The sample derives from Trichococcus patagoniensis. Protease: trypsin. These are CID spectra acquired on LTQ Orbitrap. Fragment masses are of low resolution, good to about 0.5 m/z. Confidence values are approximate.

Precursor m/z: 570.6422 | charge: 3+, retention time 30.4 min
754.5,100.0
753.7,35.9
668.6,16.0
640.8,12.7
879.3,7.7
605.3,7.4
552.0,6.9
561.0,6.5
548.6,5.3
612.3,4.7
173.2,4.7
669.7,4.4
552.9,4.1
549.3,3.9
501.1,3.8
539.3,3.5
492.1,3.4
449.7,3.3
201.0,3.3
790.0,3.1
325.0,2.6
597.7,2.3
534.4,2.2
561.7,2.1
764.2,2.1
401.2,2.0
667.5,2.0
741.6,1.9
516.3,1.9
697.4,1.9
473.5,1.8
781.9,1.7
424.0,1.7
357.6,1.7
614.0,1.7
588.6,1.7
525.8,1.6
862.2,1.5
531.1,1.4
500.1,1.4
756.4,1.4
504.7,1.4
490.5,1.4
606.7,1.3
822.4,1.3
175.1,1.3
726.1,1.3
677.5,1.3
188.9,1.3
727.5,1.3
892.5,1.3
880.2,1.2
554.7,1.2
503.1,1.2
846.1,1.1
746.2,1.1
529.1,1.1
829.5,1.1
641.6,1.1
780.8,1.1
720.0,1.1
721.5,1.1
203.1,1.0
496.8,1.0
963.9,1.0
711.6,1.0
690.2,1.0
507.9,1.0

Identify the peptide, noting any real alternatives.
MANLAIIGSHSVNGVAR [99%]

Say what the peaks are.
  173.2 y3++
  605.3 y12++
  640.8 y13++
  754.5 y15++
  790.0 y16++
  501.1 b5+
  539.3 b11-H2O++

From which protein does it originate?
Alpha-1,4 glucan phosphorylase (C8U37_105122, A0A2T5IN29), residues 408 to 424.